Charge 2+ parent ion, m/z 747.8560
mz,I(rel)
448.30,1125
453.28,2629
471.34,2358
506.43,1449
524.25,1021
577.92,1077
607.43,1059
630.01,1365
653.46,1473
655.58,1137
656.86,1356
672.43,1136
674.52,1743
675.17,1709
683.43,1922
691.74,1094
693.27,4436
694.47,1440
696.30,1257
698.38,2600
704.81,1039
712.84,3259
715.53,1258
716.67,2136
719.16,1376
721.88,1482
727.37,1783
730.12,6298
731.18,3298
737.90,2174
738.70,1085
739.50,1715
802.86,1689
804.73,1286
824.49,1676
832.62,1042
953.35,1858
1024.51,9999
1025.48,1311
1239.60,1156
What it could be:
#1 AGQTIAEMGSTGTDR | 0.90
Theoretical neutral mass: 1493.6780 Da; Precursor mass error: +13.0 ppm; Bonds covered: 5 of 14; Observed mass: 1493.697 Da
Peak assignments: {"1024.51": "y10", "693.27": "y7", "453.28": "b5-H2O", "471.34": "b5", "953.35": "y9", "824.49": "y8", "653.46": "b7-H2O", "1025.48": "y10 isotope", "448.30": "y4", "524.25": "b6-H2O"}

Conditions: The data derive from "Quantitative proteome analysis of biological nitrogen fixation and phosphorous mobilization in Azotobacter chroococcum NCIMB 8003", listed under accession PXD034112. Sample details: organism: Azotobacter chroococcum; strain: NCIMB 8003; material: cells. Protease: trypsin. Tandem mass spectra were obtained on Orbitrap Fusion by means of CID fragmentation. Fragment m/z values are accurate only to about 0.5.